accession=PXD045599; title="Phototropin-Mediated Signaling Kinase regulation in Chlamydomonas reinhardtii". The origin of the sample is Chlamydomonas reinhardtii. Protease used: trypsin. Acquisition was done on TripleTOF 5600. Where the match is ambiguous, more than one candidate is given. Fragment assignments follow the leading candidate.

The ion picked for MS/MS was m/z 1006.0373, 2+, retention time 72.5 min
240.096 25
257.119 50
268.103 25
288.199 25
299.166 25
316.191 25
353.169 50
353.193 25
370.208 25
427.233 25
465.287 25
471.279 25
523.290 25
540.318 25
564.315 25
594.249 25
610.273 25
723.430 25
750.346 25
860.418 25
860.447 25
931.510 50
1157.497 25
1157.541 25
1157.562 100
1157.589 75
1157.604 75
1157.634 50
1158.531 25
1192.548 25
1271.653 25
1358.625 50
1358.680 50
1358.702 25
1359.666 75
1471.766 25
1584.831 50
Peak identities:
288.20,y2 +LR
860.45,y8
1157.59,y11 +PEA
1271.65,y12 +N
1358.68,y13 +S
1471.77,y14 +L
1584.83,y15 +L
299.17,b3 +AVQ
427.23,b4 +Q
540.32,b5 +L
523.29,b5-NH3
370.21,internal-QQL
Putative IDs:
* AVQQLLSNPEAGAEDTVLR - fairly confident
Modifications: none | Molecular formula: C85H143N25O31 | Calculated mass: 2010.0382 Da | Mass error: +10.9 ppm | Intensity explained: 30% | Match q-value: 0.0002 | Protein match: Uncharacterized protein (CHLRE_12g520600v5, A8J5Y7) | Protein positions: 146-164 | Taxon: Chlamydomonas reinhardtii | Measured neutral mass: 2010.060 Da | Order taken from the database: A1-Q3, P9-A11, G12-V17, L18-R19